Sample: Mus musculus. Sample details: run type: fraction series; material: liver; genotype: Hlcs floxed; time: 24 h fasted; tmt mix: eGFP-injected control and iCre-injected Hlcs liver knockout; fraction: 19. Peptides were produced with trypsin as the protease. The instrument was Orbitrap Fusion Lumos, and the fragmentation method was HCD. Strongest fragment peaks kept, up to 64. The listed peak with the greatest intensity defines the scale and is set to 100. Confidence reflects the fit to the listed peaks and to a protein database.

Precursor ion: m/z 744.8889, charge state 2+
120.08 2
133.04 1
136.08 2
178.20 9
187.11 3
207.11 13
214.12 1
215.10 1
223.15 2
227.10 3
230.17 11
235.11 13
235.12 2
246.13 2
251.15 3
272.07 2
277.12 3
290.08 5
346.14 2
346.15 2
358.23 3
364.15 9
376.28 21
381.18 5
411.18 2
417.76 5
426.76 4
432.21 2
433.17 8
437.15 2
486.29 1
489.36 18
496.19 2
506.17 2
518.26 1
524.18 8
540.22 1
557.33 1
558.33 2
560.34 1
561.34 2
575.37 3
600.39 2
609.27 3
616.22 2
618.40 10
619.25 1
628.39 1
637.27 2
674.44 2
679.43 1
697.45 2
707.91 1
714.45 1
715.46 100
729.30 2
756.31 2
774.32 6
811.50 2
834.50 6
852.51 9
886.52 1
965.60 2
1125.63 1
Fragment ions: y1+ +K(tmt) (376.28) | y2+ +I (489.36) | y3+ +E (618.40) | y4+ +P (715.46) | y5+ +H (852.51) | y5++ (426.76) | y6+ +L (965.60) | y7+ +C(cam) (1125.63) | b2+ +SF (235.11) | b3+ +E (364.15) | b4+ +C(cam) (524.18) | b5+ +L (637.27) | b6+ +H (774.32) | y3-H2O+ (600.39) | y4-H2O+ (697.45) | y5-H2O+ (834.50) | y5-H2O++ (417.76) | b3-H2O+ (346.14) | b4-H2O+ (506.17) | b5-H2O+ (619.25) | b6-H2O+ (756.31) | a2+ (207.11) | a4+ (496.19) | a5+ (609.27) | int. LH-CO (223.15) | int. PE (227.10) | int. HP (235.12) | int. LH (251.15) | int. EC(cam)-H2O (272.07) | int. FE (277.12) | int. EC(cam) (290.08) | int. C(cam)LH (411.18) | int. FEC(cam) (437.15) | int. EC(cam)LH (540.22) | imm F (120.08) | imm C(cam) (133.04) | tag ion (230.17)
Best candidate: SFEC(cam)LHPEIK(tmt), probability 99%
Theoretical neutral mass: 1487.7645 Da; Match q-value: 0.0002; Measured neutral mass: 1487.763 Da